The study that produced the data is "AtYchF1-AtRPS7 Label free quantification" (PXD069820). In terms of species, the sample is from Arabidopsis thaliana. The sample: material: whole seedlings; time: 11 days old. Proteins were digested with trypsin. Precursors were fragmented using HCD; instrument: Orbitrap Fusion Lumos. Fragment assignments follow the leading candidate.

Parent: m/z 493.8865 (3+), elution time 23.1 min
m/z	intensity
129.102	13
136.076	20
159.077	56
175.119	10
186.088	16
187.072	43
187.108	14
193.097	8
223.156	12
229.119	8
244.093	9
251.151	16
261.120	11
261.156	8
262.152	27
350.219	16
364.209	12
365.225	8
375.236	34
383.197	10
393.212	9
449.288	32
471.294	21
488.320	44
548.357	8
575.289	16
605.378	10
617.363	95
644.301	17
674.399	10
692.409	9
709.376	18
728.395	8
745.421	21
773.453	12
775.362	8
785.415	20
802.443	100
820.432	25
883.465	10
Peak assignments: y(1) +R 175.119; y(2) +S 262.152; y(6) 709.376; b(2) +DA 187.072; a(2) 159.077; imm Y 136.076
Possible identities:
#1 DAYGC[Carbamidomethyl]GFPNVHSR: low, 60%